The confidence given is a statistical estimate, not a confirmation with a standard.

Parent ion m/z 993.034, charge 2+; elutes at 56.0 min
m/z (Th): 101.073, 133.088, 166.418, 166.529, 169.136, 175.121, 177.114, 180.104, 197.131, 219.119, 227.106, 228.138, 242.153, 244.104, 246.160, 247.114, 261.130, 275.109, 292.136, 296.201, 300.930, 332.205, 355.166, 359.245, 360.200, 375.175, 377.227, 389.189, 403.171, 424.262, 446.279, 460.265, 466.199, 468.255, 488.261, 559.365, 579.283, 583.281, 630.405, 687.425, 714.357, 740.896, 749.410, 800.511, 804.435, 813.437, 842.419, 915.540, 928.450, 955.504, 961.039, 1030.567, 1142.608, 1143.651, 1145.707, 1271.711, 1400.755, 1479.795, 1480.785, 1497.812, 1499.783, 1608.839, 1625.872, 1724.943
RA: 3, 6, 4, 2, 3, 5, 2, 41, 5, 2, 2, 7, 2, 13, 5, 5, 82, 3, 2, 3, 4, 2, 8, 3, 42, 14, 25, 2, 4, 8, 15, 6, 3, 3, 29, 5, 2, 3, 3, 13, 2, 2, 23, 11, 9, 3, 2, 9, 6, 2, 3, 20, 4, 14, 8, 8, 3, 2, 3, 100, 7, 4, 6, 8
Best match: IM(ox)VQPEQIDDLGAISLAR
Certainty: high
Modified residues: oxidation on M2 | Intensity explained: 78% | Bond coverage: 16 of 17 | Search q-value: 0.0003 | Protein's organism: Carnobacterium divergens | Precursor neutral mass: 1984.053 Da
Peak assignments: y1 (175.12); y2 (246.16); y3 (359.25); y4 (446.28); y5 (559.37); y6 (630.41); y7 (687.43); y8 (800.51); y9 (915.54); y10 (1030.57); y11 (1143.65); y12 (1271.71); y13 (1400.76); y14 (1497.81); y14²⁺ (749.41); y15 (1625.87); y15²⁺ (813.44); y16 (1724.94); b2 (261.13); b3 (360.20); b4 (488.26); b6 (714.36); b7 (842.42); b8 (955.50); y14-H2O (1479.80); y14-NH3 (1480.79); y14-NH3²⁺ (740.90); y15-NH3 (1608.84); y15-H2O²⁺ (804.44); b2-CH4SO (197.13); b3-CH4SO (296.20); b4-CH4SO (424.26); a3 (332.21); a4 (460.27); prec-CH4SO²⁺ (961.04); int(M(ox)V-CO) (219.12); int(PE) (227.11); int(VQ) (228.14); int(QI) (242.15); int(M(ox)V) (247.11); int(QPE) (355.17); int(M(ox)VQ) (375.18); int(PEQI) (468.26); int(PEQID) (583.28); imm(Q) (101.07)

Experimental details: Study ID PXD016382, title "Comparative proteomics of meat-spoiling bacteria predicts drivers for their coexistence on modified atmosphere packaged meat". Sample conditions: material: bacterial cells; medium: meat simulation medium; time: exponential growth phase. Cleaved with trypsin. Setup: Q Exactive HF-X, HCD.